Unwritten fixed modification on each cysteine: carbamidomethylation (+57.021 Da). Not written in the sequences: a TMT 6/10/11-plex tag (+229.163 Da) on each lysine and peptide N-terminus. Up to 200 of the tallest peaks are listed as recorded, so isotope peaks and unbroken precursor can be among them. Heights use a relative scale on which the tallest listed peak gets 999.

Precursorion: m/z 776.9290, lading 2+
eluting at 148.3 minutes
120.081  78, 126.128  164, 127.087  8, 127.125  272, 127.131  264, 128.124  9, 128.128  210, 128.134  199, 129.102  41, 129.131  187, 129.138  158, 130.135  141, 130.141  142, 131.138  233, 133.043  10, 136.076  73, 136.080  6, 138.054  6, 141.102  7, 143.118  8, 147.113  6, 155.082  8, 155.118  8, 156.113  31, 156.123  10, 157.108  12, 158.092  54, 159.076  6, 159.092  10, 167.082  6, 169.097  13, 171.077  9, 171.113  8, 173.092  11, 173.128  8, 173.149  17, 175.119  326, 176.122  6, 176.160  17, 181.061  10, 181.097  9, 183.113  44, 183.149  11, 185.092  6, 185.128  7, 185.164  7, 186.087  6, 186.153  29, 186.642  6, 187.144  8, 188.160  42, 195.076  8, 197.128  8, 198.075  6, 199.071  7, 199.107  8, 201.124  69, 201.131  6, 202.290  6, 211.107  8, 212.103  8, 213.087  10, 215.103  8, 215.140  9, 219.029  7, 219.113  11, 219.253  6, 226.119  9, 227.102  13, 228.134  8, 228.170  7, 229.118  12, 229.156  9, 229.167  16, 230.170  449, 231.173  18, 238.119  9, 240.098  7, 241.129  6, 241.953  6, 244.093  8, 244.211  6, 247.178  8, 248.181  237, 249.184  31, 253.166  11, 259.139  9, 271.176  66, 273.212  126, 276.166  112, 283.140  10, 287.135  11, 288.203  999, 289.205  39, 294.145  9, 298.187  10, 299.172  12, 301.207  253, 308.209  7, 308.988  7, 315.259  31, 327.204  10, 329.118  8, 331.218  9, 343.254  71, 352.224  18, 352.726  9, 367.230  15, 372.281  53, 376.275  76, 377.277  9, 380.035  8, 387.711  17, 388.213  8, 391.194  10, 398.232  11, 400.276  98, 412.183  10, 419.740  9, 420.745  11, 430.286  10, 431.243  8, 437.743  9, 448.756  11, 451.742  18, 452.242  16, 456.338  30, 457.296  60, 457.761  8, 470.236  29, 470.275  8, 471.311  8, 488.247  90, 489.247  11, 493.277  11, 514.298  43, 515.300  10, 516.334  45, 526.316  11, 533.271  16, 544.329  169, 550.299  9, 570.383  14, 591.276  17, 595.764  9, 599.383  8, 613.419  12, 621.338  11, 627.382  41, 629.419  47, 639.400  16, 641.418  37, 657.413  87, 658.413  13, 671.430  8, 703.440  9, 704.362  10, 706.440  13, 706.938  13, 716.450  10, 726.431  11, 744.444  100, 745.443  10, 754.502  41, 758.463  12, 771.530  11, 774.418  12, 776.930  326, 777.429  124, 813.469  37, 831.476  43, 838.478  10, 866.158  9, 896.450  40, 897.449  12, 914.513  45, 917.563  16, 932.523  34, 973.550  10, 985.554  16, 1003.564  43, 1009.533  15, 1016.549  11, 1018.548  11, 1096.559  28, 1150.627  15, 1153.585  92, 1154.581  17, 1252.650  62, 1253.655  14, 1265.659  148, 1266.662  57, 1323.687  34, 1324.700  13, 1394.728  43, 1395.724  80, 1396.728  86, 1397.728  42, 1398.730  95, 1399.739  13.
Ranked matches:
#1 AVGSISSTAFDIR: 0.99
Formula: C65[13C]4H114N17[15N]O22; Calculated monoisotopic mass: 1551.8460 Da; Error: -1.6 ppm; Intensity explained: 72%; Species: Homo sapiens; Residues whose order the peaks leave open: none
What each peak is: 175.119 [y1]; 288.203 [y2]; 550.299 [y4]; 621.338 [y5]; 896.450 [y8]; 1009.533 [y9]; 1096.559 [y10]; 1153.585 [y11]; 1252.650 [y12]; 301.207 [b1]; 400.276 [b2]; 457.296 [b3]; 544.329 [b4]; 657.413 [b5]; 744.444 [b6]; 831.476 [b7]; 932.523 [b8]; 1003.564 [b9]; 1150.627 [b10]; 1265.659 [b11]; 157.108 [y1-H2O]; 158.092 [y1-NH3]; 271.176 [y2-NH3]; 533.271 [y4-NH3]; 526.316 [b4-H2O]; 639.400 [b5-H2O]; 726.431 [b6-H2O]; 813.469 [b7-H2O]; 914.513 [b8-H2O]; 985.554 [b9-H2O]; 273.212 [a1]; 372.281 [a2]; 516.334 [a4]; 629.419 [a5]; 716.450 [a6]; 776.930 [precursor²⁺]; 155.082 [int(TA-H2O)]; 173.092 [int(TA)]; 173.128 [int(SI-CO)]; 183.113 [int(SI-H2O)]; 201.124 [int(SI)]; 219.113 [int(AF)]; 229.118 [int(DI)]; 120.081 [imm(F)]; 230.170 [whole tag]; 126.128 [tag reporter]; 127.125 [tag reporter]; 127.131 [tag reporter]; 128.124 [tag reporter]; 128.128 [tag reporter]; 128.134 [tag reporter]; 129.131 [tag reporter]; 129.138 [tag reporter]; 130.135 [tag reporter]; 130.141 [tag reporter]; 131.138 [tag reporter]; 176.122 [y1 isotope]; 231.173 [whole tag isotope]; 289.205 [y2 isotope]; 658.413 [b5 isotope]; 745.443 [b6 isotope]; 777.429 [precursor²⁺ isotope]; 897.449 [y8 isotope]; 1154.581 [y11 isotope]; 1253.655 [y12 isotope]; 1266.662 [b11 isotope]

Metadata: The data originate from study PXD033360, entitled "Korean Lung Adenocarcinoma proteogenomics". The sample is from Homo sapiens. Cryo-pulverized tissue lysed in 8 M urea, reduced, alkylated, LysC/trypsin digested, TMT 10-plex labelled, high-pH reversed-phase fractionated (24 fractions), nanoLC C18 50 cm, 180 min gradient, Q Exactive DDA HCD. Conditions of this sample: material: lung tissue; clinical group: never-smoker lung adenocarcinoma without EGFR or ALK alteration; extract: tryptic peptides, high-pH reversed-phase fraction, global proteome; fraction: 24. Digestion protease: trypsin. The spectra come from Q Exactive, and fragmentation was by HCD.